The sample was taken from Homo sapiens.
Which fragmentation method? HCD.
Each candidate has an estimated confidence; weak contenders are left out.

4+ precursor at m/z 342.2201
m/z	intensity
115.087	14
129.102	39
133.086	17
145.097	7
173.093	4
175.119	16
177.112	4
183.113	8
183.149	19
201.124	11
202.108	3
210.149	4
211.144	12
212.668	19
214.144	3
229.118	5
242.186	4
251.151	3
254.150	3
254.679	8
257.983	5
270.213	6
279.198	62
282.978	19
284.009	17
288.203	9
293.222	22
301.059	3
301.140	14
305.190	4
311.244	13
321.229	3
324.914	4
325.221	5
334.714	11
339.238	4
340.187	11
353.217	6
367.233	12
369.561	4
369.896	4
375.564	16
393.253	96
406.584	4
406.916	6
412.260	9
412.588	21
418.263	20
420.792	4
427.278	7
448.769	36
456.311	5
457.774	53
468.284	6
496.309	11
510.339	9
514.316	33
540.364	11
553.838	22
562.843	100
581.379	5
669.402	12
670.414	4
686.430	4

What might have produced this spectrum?
LKPLEVELRRL (0.99)

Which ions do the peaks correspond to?
183.149 is int(PL-CO) | 201.124 is int(EV-CO) | 211.144 is int(PL) | 214.144 is y3-NH3^2 | 229.118 is int(EV) | 242.186 is b2 | 279.198 is y4^2 | 288.203 is y2 | 311.244 is a3 | 321.229 is b3-H2O | 334.714 is y5-H2O^2 | 339.238 is b3 | 340.187 is int(PLE) | 375.564 is y9^3 | 393.253 is y6^2 | 412.260 is b10^3 | 418.263 is y10^3 | 427.278 is y3-NH3 | 448.769 is y7-H2O^2 | 457.774 is y7^2 | 468.284 is int(KPLE) | 514.316 is y8^2 | 540.364 is y4-NH3 | 553.838 is y9-H2O^2 | 562.843 is y9^2 | 669.402 is y5-NH3 | 686.430 is y5